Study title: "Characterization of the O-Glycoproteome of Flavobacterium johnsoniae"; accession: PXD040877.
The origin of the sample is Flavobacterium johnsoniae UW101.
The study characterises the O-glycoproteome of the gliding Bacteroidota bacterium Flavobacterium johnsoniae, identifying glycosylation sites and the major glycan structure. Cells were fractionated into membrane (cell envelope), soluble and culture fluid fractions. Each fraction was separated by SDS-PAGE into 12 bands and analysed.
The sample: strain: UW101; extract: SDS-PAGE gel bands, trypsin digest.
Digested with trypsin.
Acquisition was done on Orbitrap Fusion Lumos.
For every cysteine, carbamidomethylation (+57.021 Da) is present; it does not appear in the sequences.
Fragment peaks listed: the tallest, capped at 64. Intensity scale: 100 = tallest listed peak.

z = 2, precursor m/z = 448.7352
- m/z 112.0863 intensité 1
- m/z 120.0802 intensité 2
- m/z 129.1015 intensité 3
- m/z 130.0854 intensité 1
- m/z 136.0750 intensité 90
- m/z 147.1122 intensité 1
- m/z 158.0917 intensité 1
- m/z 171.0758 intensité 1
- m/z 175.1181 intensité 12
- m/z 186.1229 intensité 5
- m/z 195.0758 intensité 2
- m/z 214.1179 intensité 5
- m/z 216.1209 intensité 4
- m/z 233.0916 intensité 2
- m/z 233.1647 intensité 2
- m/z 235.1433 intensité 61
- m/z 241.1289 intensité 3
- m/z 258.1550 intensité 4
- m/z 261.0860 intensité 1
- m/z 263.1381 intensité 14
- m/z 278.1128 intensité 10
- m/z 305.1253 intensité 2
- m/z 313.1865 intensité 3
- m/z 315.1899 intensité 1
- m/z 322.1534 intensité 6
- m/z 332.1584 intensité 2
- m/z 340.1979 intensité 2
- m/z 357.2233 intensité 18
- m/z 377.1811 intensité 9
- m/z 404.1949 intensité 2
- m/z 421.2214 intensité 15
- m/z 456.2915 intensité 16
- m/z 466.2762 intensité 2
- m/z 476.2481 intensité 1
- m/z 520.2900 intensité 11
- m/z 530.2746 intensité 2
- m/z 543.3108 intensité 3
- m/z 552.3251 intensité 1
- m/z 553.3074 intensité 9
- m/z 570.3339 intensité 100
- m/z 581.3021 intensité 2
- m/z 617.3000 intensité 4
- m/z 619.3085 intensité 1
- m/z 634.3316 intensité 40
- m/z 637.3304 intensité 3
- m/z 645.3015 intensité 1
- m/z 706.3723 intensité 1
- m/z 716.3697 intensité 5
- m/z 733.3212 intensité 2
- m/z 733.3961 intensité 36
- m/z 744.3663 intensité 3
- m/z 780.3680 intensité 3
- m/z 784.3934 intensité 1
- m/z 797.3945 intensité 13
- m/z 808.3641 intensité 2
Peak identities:
y1 +R 175.1181
y2 +M[Oxidation] 322.1534
y3 +V 421.2214
y4 +V 520.2900
y5 +N 634.3316
y6 +Y 797.3945
b2 +VY 263.1381
b3 +N 377.1811
b4 +V 476.2481
y1-17 158.0917
y2-64 258.1550
y2-17 305.1253
y3-64 357.2233
y3-17 404.1949
y4-64 456.2915
y5-64 570.3339
y5-17 617.3000
y6-64 733.3961
y6-17 780.3680
a2 235.1433
internal NV-28 186.1229
internal NV 214.1179
internal YN 278.1128
internal NVV 313.1865
imm(R-17) 112.0863
imm(Y) 136.0750
Candidate sequences:
1. VYNVVM[Oxidation]R (almost certain)
PTMs: oxidation on M6 | Chemical formula: C39H65N11O11S | Calculated mass: 895.4586 Da | Precursor mass error: -3.0 ppm | Intensity explained: 88% | Backbone bonds with an ion: 6 of 6 | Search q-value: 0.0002 | Taxon: Flavobacterium johnsoniae | Precursor neutral mass: 895.456 Da | Order taken from the database: none